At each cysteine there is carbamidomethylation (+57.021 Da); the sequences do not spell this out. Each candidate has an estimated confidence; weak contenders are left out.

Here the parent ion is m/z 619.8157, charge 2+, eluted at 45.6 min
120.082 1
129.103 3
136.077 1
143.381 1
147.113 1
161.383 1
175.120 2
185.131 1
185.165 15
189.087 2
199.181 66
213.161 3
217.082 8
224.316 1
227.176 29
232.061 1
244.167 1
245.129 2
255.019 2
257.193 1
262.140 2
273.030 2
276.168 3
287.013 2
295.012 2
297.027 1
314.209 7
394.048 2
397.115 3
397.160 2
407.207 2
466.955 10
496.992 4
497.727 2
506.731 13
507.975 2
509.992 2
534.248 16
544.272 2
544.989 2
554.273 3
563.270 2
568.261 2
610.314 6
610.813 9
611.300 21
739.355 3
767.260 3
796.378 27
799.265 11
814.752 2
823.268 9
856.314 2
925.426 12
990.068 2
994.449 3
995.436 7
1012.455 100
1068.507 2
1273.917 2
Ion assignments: 120.082 imm. F, 175.120 y1, 189.087 internal SE-CO, 199.181 a2, 217.082 internal SE, 227.176 b2, 276.168 y2, 314.209 b3, 407.207 y3, 497.727 y9-H2O++, 506.731 y9++, 554.273 y4, 563.270 y10++, 610.314 b6-H2O, 610.813 precursor-H2O++, 611.300 y5, 739.355 y6, 796.378 y7, 925.426 y8, 994.449 y9-H2O, 995.436 y9-NH3, 1012.455 y9
Top hit: LISEGQGFMTR - 0.99
Mods: none; Mass error: +3.5 ppm; Matched intensity: 73%

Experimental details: Sample from Homo sapiens. Fragmentation | HCD.